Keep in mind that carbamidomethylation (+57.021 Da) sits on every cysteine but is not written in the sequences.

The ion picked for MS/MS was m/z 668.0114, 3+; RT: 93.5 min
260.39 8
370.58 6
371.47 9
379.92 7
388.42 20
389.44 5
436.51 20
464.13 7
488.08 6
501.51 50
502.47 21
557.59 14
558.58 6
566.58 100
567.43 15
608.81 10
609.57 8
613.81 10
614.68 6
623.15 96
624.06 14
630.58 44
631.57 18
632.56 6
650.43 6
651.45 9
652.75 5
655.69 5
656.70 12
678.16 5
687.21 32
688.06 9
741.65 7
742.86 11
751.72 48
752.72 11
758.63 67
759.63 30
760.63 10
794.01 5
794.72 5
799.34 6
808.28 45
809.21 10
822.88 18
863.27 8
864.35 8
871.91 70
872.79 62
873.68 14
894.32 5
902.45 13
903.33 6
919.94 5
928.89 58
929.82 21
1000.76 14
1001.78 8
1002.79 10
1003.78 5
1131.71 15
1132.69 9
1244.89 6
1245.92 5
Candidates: {"AQKDEEK(ac)MEIQEIQLK": "65%", "AQK(ac)DEEKMEIQEIQLK": "20%"}
Protein match: Tropomyosin alpha-1 chain (TPM1, P09493) | Protein positions: 134-149 | Protein's organism: Homo sapiens
Assignments under the best match:
  566.58 b_9²⁺ or y_9²⁺
  623.15 b_10²⁺
  871.91 b_14²⁺ or y_7
  758.63 y_6
  928.89 b_15²⁺
  501.51 y_4
  751.72 b_12²⁺
  808.28 b_13²⁺
  630.58 y_5
  687.21 b_11²⁺
  759.63 y_6 iso1
  502.47 y_4 iso1
  388.42 y_3
  436.51 b_7²⁺ or y_7²⁺
  631.57 y_5 iso1
  1131.71 b_9 or y_9
  557.59 b_9-H2O²⁺ or y_9-H2O²⁺
  1000.76 y_8
  902.45 y_14²⁺
  651.45 y_10²⁺
  1001.78 y_8 iso1
  260.39 y_2
  863.27 b_14-H2O²⁺
  741.65 y_6-NH3
  379.92 y_6²⁺
  1244.89 b_10
  389.44 y_3 iso1
  678.16 b_11-H2O²⁺
  1245.92 b_10 iso1

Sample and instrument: Species: Homo sapiens. Experimental condition: material: carotid atherosclerotic plaque tissue; clinical group: carotid atherosclerosis; method: SDS-PAGE in-gel tryptic digest, label-free LC-MS/MS; fraction: gel band 14. enzyme=trypsin. Fragmentation: CID. Fragments were measured at unit resolution, so match them within 0.5 m/z.